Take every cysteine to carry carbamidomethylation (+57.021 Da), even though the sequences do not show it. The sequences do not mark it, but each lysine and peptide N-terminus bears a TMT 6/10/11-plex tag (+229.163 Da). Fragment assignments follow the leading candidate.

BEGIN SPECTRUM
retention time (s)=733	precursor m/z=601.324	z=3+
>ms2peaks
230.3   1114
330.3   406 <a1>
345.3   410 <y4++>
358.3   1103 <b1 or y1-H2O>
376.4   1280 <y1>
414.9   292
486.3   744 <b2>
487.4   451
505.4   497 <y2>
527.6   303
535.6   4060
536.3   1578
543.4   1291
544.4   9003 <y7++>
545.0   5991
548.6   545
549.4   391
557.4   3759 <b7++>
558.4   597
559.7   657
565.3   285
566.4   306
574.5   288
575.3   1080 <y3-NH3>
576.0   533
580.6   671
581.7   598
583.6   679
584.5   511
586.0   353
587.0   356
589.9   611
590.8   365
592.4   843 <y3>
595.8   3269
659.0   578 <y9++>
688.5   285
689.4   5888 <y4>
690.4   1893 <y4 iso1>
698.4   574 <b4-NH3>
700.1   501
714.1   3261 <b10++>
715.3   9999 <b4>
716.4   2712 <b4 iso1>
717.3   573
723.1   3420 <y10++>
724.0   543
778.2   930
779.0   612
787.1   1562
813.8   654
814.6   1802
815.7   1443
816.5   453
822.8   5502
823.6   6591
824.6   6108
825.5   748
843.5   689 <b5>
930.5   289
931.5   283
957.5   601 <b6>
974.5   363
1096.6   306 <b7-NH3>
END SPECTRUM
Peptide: QQNDQNRPSEK, near certain
Modifications: only the fixed ones
Monoisotopic mass: 1800.9484 Da
Cleavages seen: 9 of 10
Protein's organism: Homo sapiens
Precursor neutral mass: 1800.950 Da
Residues the ladder does not order: N3-D4

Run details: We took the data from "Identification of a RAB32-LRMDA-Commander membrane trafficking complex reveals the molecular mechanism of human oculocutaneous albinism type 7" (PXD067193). Sampled organism(s): Homo sapiens. The sample: material: GFP-trap pulldown from cultured cells; treatment: GFP-trap pull-down; method: TMT 10plex, high-pH fractionated, SPS-MS3, Proteome Discoverer result file. The digestion used trypsin. Fragmentation type: CID. Fragment m/z values are accurate only to about 0.5.